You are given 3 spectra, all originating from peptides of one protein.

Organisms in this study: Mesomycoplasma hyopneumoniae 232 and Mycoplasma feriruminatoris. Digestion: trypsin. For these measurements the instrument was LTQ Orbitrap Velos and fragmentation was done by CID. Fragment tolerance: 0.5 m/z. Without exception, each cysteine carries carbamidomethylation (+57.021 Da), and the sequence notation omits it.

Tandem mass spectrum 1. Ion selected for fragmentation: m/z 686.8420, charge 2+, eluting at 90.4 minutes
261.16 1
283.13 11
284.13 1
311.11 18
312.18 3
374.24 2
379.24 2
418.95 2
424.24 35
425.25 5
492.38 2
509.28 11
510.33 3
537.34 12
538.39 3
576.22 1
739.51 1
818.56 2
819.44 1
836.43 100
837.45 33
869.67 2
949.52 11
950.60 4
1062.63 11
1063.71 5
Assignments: y2 at 261.16; a2 at 283.13; b2 at 311.11; b3 at 424.24; b3+i at 425.25; a4 at 509.28; b4 at 537.34; b4+i at 538.39; y7 at 836.43; y7+i at 837.45; y8 at 949.52; y8+i at 950.60; y9 at 1062.63; y9+i at 1063.71
Top candidate: YFLIPTDFDNK
Confidence: 99%
Alternative assignments: none

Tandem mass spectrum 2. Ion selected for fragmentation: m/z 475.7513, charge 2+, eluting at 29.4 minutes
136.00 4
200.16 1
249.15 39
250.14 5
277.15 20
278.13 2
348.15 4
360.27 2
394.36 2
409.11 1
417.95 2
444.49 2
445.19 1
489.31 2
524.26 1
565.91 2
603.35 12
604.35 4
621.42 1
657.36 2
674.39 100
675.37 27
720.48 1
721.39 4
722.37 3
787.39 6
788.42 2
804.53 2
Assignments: a2 at 249.15; b2 at 277.15; b3 at 348.15; y3 at 360.27; y4 at 489.31; y5 at 603.35; y5+i at 604.35; y6 at 674.39; y6+i at 675.37
Top candidate: YLANENVK
Confidence: 99%
Alternative assignments: none

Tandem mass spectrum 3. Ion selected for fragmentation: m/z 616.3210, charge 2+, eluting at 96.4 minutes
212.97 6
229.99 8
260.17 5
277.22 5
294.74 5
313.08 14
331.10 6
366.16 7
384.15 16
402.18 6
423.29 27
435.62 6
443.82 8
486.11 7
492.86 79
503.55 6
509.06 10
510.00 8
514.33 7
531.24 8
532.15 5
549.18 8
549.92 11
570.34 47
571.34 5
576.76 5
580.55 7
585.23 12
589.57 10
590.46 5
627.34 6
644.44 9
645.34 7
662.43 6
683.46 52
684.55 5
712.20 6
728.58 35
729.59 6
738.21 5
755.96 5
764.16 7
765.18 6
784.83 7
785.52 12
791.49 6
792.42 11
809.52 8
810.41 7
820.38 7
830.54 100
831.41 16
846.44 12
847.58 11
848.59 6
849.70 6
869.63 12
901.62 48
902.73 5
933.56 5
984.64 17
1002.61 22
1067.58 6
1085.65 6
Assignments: b2 at 229.99; y2 at 260.17; b3-H2O at 313.08; b3 at 331.10; b4-H2O at 384.15; b4 at 402.18; y3 at 423.29; y8-H2O(2+) at 492.86; b5-H2O at 531.24; b5 at 549.18; y9-H2O(2+) at 549.92; y4 at 570.34; y4+i at 571.34; b6-H2O at 644.44; b6 at 662.43; y5 at 683.46; y5+i at 684.55; b7-H2O at 791.49; b7-NH3 at 792.42; b7 at 809.52; y6 at 830.54; y6+i at 831.41; y7 at 901.62; y7+i at 902.73; y8-H2O at 984.64; y8 at 1002.61; b9-H2O at 1067.58; b9 at 1085.65
Top candidate: DNTAFLFYLK
Confidence: 99%
Alternative assignments: none

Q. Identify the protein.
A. DUF31 domain-containing protein (mhp414, Q600P1, Mesomycoplasma hyopneumoniae).

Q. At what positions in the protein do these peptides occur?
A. DNTAFLFYLK (196-205), YFLIPTDFDNK (231-241), YLANENVK (456-463).

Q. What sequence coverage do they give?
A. Covered: 29 of 469 residues = 6%.